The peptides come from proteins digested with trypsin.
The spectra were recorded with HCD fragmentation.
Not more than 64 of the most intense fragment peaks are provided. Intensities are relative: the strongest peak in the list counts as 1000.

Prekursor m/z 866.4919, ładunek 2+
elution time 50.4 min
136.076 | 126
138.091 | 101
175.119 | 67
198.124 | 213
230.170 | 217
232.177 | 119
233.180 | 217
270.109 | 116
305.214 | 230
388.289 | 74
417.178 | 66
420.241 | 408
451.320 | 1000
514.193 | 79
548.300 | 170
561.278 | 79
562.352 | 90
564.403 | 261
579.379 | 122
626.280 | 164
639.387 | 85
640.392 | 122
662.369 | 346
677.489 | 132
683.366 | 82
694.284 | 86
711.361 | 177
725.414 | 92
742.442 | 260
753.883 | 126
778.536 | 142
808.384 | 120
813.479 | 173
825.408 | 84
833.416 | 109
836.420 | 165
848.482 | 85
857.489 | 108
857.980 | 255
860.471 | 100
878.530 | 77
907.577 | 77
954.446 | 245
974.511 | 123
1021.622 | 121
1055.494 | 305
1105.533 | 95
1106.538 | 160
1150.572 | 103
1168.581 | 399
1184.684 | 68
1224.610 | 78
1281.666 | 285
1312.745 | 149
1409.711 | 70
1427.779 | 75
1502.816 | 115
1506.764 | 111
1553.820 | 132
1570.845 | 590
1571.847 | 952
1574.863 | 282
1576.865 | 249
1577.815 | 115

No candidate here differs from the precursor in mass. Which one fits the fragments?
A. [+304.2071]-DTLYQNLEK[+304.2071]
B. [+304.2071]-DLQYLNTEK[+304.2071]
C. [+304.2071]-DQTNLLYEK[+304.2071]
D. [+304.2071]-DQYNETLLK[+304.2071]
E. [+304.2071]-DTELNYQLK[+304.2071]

Option D, [+304.2071]-DQYNETLLK[+304.2071].

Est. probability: 99%
Assigned peaks: 136.076 = immonium Y; 305.214 = intact tag; 420.241 = b1; 451.320 = y1; 548.300 = b2; 564.403 = y2; 677.489 = y3; 683.366 = a3; 711.361 = b3; 778.536 = y4; 808.384 = b4-NH3; 825.408 = b4; 857.489 = prec-H2O 2+; 857.980 = prec-NH3 2+; 907.577 = y5; 954.446 = b5; 1021.622 = y6; 1055.494 = b6; 1150.572 = b7-H2O; 1168.581 = b7; 1184.684 = y7; 1281.666 = b8; 1312.745 = y8